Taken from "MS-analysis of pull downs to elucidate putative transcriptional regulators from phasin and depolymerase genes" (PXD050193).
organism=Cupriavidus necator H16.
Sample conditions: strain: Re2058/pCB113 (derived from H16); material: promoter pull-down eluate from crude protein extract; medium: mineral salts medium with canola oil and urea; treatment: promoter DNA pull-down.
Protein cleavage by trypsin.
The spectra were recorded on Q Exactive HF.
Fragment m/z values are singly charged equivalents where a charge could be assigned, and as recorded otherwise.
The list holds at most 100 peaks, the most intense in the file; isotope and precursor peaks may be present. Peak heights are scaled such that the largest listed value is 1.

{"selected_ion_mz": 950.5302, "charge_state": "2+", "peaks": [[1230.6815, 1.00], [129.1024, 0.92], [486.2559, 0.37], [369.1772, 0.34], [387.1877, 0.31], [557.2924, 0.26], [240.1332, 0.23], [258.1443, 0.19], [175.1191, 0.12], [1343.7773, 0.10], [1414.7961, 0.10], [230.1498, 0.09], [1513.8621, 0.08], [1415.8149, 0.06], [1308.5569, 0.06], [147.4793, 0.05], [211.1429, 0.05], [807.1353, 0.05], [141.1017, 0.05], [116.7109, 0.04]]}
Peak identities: 175.12: y1 | 1230.68: y10 | 1343.78: y11 | 1414.80: y12 | 1513.86: y13 | 258.14: b2 | 387.19: b3 | 486.26: b4 | 557.29: b5 | 240.13: b2-H2O | 369.18: b3-H2O | 129.10: a1 | 230.15: a2 | 211.14: internal-LP
First choice: (cam)-VTEVALPLLQEAYQLR
Probability correct: 40%
Runners-up: anything else (confidence 60%)
Precursor neutral mass: 1899.046 Da